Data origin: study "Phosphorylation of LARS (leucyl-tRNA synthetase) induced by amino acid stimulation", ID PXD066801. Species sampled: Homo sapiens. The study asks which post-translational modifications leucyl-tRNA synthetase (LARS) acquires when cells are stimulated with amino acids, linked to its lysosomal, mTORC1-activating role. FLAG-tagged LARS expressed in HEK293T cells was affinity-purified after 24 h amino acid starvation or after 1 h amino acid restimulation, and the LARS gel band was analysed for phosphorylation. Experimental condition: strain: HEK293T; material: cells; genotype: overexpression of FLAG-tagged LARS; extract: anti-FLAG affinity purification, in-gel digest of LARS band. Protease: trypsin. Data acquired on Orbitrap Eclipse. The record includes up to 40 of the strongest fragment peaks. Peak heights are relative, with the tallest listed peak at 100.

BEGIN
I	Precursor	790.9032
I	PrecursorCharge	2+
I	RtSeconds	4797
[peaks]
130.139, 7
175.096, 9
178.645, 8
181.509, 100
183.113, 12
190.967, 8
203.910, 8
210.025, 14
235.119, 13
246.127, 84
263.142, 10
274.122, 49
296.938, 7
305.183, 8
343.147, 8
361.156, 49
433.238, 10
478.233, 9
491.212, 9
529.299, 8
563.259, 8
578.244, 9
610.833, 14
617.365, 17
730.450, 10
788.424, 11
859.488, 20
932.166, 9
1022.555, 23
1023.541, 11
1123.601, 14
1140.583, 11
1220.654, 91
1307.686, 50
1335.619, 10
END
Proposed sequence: C(cam)LSPTYELALQTGK, 0.99
Formula: C69H113N17O23S
Calculated monoisotopic mass: 1579.7916 Da
Intensity explained: 63%
Backbone bonds with an ion: 9 of 13
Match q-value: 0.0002
Measured neutral mass: 1579.792 Da
Cleavage: one end was not made by the enzyme
Residues the ladder does not order: C1-L2, A9-L10, T12-K14
Explained peaks: {"y3": 305.183, "y4": 433.238, "y6": 617.365, "y7": 730.450, "y8": 859.488, "y9": 1022.555, "y10": 1123.601, "y11": 1220.654, "y11++": 610.833, "y12": 1307.686, "b2": 274.122, "b3": 361.156, "y5-NH3": 529.299, "b3-H2O": 343.147, "a2": 246.127, "int(PTYE)": 491.212}